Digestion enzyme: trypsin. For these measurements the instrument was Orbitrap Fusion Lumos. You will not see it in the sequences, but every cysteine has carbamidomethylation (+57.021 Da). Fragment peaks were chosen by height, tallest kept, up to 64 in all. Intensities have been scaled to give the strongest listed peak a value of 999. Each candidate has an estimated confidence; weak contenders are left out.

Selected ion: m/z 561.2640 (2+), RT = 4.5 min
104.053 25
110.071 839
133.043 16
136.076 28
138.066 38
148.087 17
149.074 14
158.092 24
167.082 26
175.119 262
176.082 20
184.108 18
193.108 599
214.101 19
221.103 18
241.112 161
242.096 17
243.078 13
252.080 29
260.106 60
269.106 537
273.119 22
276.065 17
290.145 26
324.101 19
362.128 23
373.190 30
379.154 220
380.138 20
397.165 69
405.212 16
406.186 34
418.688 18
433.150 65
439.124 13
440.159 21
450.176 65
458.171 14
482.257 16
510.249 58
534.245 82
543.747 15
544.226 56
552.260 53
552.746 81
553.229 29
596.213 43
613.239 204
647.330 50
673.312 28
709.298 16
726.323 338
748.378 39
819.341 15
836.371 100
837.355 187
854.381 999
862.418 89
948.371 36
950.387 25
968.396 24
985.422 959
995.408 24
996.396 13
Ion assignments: 175.119: y1 +R | 406.186: y3 +CA | 534.245: y4 +Q | 647.330: y5 +L | 748.378: y6 +T | 862.418: y7 +N | 260.106: b2 +QM | 158.092: y1-NH3 | 242.096: b2-H2O | 243.078: b2-NH3 | 458.171: b4-NH3 | 552.260: parent-H2O 2+ | 552.746: parent-NH3 2+ | 104.053: M immonium | 133.043: C(cam) immonium
Assignment: QMNTLQCAR (prob. 0.90)
PTMs: only the fixed ones | Molecular formula: C43H76N16O15S2 | Monoisotopic mass: 1120.5117 Da | Mass error: +1.5 ppm | Bond coverage: 6 of 8 | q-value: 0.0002 | Measured neutral mass: 1120.513 Da | Stretches of unproven order: Q1-M2, C7-A8